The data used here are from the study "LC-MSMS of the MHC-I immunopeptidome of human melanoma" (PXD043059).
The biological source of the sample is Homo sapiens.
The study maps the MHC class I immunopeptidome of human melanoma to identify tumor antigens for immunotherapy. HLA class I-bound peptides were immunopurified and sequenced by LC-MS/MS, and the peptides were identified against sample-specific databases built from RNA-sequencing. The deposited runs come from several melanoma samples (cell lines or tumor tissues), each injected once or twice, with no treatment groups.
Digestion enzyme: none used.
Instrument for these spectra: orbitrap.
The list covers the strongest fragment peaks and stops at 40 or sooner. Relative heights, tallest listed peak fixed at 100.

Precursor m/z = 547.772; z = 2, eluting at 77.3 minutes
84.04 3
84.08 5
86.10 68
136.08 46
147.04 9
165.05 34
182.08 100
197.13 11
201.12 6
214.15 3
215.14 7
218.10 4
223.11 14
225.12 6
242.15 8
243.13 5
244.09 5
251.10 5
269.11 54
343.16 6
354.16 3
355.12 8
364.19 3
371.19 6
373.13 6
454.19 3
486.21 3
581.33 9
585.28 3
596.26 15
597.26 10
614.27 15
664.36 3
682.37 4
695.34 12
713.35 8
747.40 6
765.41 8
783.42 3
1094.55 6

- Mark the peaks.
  [(182.08, "y1 +Y"), (269.11, "y2 +S"), (242.15, "b2 +QL"), (371.19, "b3 +E"), (614.27, "b5 +QD"), (713.35, "b6 +V"), (251.10, "y2-H2O"), (364.19, "y3-H2O"), (225.12, "b2-NH3"), (354.16, "b3-NH3"), (596.26, "b5-H2O"), (597.26, "b5-NH3"), (695.34, "b6-H2O"), (214.15, "a2"), (201.12, "internal LS"), (215.14, "internal LE-CO"), (243.13, "internal LE"), (244.09, "internal QD"), (343.16, "internal QDV"), (355.12, "internal EQD-H2O"), (373.13, "internal EQD"), (84.04, "imm E-H2O"), (86.10, "imm L/I"), (136.08, "imm Y")]

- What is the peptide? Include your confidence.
  QLEQDVLSY - very strong, 99%

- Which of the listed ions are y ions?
  y1 and y2.

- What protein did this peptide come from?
  CDK5 regulatory subunit-associated protein 2 (CDK5RAP2, Q96SN8), residues 593 to 601.